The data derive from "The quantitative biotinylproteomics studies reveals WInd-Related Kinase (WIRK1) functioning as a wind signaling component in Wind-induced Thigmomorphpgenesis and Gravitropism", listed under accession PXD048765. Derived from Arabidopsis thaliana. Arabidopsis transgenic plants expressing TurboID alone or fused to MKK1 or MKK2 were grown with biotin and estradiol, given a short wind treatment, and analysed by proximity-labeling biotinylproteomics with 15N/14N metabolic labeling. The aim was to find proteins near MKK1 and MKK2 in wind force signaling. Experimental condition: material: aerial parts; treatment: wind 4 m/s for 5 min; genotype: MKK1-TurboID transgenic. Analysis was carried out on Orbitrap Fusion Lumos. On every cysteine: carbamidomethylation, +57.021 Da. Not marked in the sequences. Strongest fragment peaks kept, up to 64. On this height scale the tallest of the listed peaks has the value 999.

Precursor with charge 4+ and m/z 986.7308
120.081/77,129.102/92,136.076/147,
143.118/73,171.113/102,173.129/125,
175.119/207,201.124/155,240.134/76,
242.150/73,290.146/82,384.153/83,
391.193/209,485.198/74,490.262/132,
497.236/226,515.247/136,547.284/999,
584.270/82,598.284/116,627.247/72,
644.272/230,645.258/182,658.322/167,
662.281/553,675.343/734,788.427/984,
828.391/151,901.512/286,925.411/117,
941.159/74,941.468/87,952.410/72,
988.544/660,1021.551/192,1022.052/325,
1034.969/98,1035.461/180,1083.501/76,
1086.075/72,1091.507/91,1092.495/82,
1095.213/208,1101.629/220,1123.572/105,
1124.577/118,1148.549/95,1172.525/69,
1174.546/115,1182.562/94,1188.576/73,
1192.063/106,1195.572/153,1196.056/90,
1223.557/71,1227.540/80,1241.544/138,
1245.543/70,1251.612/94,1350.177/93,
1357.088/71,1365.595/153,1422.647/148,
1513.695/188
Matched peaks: -
Sequence: unassigned
Observed mass: 3942.894 Da